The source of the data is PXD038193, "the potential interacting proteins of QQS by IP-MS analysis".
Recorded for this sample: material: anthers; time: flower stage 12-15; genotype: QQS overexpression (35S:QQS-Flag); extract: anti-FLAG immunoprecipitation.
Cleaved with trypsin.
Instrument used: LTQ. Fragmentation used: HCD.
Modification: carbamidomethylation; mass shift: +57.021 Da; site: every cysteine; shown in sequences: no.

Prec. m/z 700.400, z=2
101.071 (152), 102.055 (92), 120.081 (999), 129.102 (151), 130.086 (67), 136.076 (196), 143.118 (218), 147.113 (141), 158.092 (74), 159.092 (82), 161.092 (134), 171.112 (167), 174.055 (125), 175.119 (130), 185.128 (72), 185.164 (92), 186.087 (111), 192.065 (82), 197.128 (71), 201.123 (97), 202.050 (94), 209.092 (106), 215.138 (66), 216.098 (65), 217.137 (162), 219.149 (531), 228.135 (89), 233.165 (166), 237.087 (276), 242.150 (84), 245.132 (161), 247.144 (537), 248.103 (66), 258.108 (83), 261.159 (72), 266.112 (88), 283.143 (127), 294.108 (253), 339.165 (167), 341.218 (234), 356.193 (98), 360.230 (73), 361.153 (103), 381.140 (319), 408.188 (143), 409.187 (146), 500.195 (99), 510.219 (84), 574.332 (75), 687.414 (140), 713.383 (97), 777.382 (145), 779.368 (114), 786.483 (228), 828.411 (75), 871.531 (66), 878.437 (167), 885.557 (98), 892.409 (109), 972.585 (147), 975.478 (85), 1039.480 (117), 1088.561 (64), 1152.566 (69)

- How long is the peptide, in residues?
  14 amino acid residues.

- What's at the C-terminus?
  R (arginine).

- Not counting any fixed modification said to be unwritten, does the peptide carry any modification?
  No, nothing to report.

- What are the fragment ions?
  101.071 Imm-Q | 143.118 a2 | 158.092 y1-NH3 | 171.112 b2 | 175.119 y1 | 242.150 b3 | 339.165 b4-H2O | 574.332 y5 | 687.414 y6 | 713.383 b8 | 786.483 y7 | 885.557 y8 | 972.585 y9

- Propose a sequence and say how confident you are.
  GIADASVVIQSAIR (near certain)
Probably co-isolated: FVIFDGPITM[Oxidation]DK (2+), giving 147.113 y1 | 247.144 b2 | 360.230 b3 | 510.219 y4 | 777.382 y7 | 892.409 y8 | 1039.480 y9 | 1152.566 y10